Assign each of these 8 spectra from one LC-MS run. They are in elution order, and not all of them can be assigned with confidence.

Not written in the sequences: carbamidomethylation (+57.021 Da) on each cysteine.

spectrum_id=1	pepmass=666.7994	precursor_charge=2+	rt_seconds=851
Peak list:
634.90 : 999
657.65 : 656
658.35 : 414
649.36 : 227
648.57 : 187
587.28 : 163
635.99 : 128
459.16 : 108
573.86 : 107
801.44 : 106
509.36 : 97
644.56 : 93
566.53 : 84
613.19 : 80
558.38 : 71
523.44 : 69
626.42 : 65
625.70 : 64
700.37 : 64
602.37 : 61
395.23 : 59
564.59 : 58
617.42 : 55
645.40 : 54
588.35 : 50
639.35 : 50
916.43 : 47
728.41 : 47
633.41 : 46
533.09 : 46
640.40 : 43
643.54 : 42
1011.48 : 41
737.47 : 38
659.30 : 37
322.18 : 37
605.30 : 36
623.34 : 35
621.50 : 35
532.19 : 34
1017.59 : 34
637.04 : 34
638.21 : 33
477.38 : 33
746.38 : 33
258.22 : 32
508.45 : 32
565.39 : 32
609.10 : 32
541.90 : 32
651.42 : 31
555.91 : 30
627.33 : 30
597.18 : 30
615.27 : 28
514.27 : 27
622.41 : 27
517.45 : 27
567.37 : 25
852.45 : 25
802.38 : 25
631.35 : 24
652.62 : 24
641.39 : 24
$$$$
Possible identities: {"GEETDTIQHM[+15.9949]R": "very strong, 99%"}
Peak labels: 322.18 = y2 | 459.16 = y3 | 587.28 = y4 | 700.37 = y5 | 801.44 = y6 | 916.43 = y7 | 1017.59 = y8 | 509.36 = y8++ | 573.86 = y9++ | 532.19 = b5 | 746.38 = b7 | 1011.48 = b9 | 514.27 = b5-H2O | 615.27 = b6-H2O | 728.41 = b7-H2O | 657.65 = prec-H2O++ | 588.35 = y4 13C | 802.38 = y6 13C

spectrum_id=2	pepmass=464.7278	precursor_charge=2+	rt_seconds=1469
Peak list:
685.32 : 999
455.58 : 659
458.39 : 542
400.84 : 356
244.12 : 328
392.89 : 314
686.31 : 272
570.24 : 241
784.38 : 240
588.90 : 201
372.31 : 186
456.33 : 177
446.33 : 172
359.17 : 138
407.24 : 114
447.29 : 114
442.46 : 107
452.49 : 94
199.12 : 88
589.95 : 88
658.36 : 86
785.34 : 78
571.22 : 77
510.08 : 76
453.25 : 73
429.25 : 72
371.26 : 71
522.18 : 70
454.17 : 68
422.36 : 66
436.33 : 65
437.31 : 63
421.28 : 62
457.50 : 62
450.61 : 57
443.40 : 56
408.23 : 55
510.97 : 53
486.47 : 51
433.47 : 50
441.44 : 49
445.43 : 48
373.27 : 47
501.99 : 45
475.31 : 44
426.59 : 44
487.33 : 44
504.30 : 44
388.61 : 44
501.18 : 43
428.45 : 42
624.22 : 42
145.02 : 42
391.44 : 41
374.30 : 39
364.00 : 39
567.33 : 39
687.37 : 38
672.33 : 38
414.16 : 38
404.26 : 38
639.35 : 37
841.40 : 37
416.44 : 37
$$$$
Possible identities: {"SGVDYYPK": "very strong, 99%"}
Peak labels: 407.24 = y3 | 570.24 = y4 | 685.32 = y5 | 784.38 = y6 | 392.89 = y6++ | 841.40 = y7 | 145.02 = b2 | 359.17 = b4 | 522.18 = b5 | 504.30 = b5-H2O | 244.12 = y2 or b3 | 455.58 = prec-H2O++ | 571.22 = y4 13C | 686.31 = y5 13C | 785.34 = y6 13C

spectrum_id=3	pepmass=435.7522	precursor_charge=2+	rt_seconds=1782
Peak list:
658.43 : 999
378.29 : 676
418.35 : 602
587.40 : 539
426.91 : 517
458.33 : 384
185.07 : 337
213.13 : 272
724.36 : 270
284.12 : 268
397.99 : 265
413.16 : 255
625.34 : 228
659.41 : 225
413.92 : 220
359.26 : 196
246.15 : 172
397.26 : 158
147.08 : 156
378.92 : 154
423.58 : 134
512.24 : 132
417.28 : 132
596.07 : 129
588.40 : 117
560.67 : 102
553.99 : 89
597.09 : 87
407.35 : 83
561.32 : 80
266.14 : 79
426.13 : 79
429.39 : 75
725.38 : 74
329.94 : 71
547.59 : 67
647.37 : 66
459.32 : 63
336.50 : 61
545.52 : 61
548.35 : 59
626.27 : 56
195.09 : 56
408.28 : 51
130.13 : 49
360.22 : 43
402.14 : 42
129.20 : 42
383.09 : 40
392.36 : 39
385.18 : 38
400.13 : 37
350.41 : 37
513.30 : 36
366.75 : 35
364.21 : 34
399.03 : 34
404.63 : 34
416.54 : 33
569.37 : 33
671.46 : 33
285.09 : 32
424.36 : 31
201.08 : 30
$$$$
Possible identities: {"DPAEVLVK": "very strong, 99%"}
Peak labels: 147.08 = y1 | 246.15 = y2 | 359.26 = y3 | 458.33 = y4 | 587.40 = y5 | 658.43 = y6 | 378.29 = y7++ | 213.13 = b2 | 284.12 = b3 | 413.16 = b4 | 512.24 = b5 | 625.34 = b6 | 724.36 = b7 | 130.13 = y1-NH3 | 569.37 = y5-H2O | 195.09 = b2-H2O | 266.14 = b3-H2O | 185.07 = a2 | 385.18 = a4 | 426.91 = prec-H2O++ | 360.22 = y3 13C | 459.32 = y4 13C | 513.30 = b5 13C | 588.40 = y5 13C | 626.27 = b6 13C | 659.41 = y6 13C | 725.38 = b7 13C

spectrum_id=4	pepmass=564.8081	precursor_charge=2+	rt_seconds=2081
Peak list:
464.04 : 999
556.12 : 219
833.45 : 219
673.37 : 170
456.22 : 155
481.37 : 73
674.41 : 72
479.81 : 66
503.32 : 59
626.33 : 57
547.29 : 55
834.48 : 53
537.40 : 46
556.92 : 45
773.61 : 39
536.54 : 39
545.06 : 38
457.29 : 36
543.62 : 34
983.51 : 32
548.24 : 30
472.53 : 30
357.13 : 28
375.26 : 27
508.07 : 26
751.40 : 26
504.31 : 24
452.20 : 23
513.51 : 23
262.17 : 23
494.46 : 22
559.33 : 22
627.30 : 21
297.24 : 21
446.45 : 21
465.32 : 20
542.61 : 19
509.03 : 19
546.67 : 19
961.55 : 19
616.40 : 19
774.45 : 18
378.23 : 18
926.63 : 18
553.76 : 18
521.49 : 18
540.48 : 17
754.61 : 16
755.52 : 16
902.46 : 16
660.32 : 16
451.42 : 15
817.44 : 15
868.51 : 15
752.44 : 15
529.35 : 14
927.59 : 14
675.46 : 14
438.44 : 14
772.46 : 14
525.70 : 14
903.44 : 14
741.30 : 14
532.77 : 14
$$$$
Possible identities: {"SDPGVGLGALSR": "very strong, 99%"}
Peak labels: 262.17 = y2 | 375.26 = y3 | 503.32 = y5 | 673.37 = y7 | 464.04 = y10++ | 357.13 = b4 | 456.22 = b5 | 626.33 = b7 | 556.12 = prec-H2O++ | 457.29 = b5 13C | 504.31 = y5 13C | 627.30 = b7 13C | 674.41 = y7 13C

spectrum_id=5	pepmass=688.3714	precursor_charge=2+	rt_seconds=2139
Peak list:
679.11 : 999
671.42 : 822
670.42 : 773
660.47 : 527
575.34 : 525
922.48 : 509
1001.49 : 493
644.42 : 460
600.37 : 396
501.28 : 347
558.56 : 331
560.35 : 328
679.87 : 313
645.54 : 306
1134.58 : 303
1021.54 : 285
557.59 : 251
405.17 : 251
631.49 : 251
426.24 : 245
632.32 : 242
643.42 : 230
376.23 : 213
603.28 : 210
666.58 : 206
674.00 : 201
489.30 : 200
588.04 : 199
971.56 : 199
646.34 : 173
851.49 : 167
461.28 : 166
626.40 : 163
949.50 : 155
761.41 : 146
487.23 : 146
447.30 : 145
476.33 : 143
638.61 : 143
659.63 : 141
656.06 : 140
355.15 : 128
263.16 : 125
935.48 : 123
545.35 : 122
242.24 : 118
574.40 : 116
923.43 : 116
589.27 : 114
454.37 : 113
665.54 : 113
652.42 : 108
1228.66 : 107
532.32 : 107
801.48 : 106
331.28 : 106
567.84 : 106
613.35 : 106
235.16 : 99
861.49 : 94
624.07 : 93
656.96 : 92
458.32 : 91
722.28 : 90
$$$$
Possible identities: {"QLVLAEM[+15.9949]VATER": "strong, 95%"}
Peak labels: 405.17 = y3 | 476.33 = y4 | 575.34 = y5 | 722.28 = y6 | 851.49 = y7 | 922.48 = y8 | 1134.58 = y10 | 567.84 = y10++ | 242.24 = b2 | 454.37 = b4 | 801.48 = b7 | 971.56 = b9 | 458.32 = y4-H2O | 426.24 = a4 or y7++ | 679.11 = prec-H2O++ | 923.43 = y8 13C

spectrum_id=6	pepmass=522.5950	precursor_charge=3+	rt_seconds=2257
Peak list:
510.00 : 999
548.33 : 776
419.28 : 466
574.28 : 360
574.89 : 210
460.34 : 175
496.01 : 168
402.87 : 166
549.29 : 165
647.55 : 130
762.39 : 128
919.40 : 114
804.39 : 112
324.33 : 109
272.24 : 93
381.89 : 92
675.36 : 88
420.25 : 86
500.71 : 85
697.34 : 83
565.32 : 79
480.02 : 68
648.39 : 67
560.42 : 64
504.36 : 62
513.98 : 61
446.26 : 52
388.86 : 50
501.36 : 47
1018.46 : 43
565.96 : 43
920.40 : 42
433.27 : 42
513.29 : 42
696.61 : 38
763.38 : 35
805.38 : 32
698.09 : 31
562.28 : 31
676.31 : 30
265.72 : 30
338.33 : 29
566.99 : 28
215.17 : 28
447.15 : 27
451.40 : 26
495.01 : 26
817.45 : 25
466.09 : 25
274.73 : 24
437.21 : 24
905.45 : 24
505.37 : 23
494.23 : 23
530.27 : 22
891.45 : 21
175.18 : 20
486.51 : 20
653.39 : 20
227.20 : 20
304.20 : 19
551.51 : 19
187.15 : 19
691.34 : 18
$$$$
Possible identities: {"FREEIEDVEFPR": "very strong, 99%"}
Peak labels: 175.18 = y1 | 272.24 = y2 | 419.28 = y3 | 548.33 = y4 | 274.73 = y4++ | 324.33 = y5++ | 762.39 = y6 | 381.89 = y6++ | 891.45 = y7 | 446.26 = y7++ | 304.20 = b2 | 433.27 = b3 | 562.28 = b4 | 675.36 = b5 | 338.33 = b5++ | 804.39 = b6 | 402.87 = b6++ | 919.40 = b7 | 460.34 = b7++ | 1018.46 = b8 | 510.00 = b8++ | 574.28 = b9++ | 530.27 = y4-H2O | 500.71 = b8-H2O++ | 647.55 = y5 or b10++ | 420.25 = y3 13C | 549.29 = y4 13C | 676.31 = b5 13C | 763.38 = y6 13C | 805.38 = b6 13C | 920.40 = b7 13C

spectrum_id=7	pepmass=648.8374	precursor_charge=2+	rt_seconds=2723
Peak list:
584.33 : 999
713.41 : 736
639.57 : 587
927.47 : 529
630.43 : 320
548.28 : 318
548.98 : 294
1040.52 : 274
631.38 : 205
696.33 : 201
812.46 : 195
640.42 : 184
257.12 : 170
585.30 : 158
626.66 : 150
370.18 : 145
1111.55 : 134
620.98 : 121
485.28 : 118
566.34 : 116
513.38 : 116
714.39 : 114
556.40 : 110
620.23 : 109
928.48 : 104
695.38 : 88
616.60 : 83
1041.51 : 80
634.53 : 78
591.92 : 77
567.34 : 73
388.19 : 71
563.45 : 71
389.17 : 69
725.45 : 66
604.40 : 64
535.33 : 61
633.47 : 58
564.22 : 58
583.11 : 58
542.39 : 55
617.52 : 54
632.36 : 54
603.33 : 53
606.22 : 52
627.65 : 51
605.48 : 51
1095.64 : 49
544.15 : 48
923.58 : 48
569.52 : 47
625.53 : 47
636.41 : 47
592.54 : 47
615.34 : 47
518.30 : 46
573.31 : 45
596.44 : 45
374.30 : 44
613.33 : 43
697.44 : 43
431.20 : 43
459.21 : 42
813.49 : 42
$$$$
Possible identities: {"NAALDVEPIHAF": "very strong, 99%"}
Peak labels: 374.30 = y3 | 713.41 = y6 | 812.46 = y7 | 927.47 = y8 | 1040.52 = y9 | 1111.55 = y10 | 591.92 = y11++ | 257.12 = b3 | 370.18 = b4 | 485.28 = b5 | 923.58 = b9 | 696.33 = b7-NH3 | 556.40 = y10++ or a6 | 566.34 = b6-H2O or y5-H2O | 584.33 = y5 or b6 | 695.38 = b7-H2O or y6-H2O | 639.57 = prec-H2O++ | 697.44 = b7-NH3 13C | 714.39 = y6 13C | 813.49 = y7 13C | 928.48 = y8 13C | 1041.51 = y9 13C

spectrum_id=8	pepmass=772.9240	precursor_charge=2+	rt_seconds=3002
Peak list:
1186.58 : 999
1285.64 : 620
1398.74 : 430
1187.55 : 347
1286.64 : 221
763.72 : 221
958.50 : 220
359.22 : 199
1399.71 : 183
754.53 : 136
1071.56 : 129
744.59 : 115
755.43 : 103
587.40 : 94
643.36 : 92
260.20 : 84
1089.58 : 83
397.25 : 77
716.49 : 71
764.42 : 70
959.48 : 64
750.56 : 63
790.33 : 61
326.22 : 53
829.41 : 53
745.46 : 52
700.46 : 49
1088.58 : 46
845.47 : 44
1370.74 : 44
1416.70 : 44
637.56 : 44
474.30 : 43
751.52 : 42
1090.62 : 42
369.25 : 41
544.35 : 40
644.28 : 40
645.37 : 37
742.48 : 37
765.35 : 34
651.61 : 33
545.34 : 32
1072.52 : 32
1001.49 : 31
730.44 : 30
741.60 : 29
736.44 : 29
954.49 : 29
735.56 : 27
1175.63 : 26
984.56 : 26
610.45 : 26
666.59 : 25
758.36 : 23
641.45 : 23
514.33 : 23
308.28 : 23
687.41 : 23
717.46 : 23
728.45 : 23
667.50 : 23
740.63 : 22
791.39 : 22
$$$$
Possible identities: {"E[-18.0106]TLAFREELDVLK": "moderate, 80%", "ET[-18.0106]LAFREELDVLK": "very weak, 10%"}
Too few site-determining ions to place the modification firmly.
Peak labels (best match): 260.20 = y2 | 359.22 = y3 | 474.30 = y4 | 587.40 = y5 | 716.49 = y6 | 845.47 = y7 | 1001.49 = y8 | 610.45 = y10++ | 326.22 = b3 | 397.25 = b4 | 544.35 = b5 | 700.46 = b6 | 829.41 = b7 | 958.50 = b8 | 1071.56 = b9 | 1186.58 = b10 | 1285.64 = b11 | 643.36 = b11++ | 1398.74 = b12 | 984.56 = y8-NH3 | 1416.70 = y12-NH3 | 308.28 = b3-H2O | 369.25 = a4 | 1370.74 = a12 | 763.72 = prec-H2O++ | 959.48 = b8 13C | 1072.52 = b9 13C | 1187.55 = b10 13C | 1286.64 = b11 13C | 1399.71 = b12 13C

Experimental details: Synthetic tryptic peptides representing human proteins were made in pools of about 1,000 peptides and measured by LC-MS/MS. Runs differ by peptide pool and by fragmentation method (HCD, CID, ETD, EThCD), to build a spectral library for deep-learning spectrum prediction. Fragmentation: CID; instrument: Orbitrap Fusion ETD. Fragment masses are of low resolution, good to about 0.5 m/z. Origin: chemical peptide synthesis.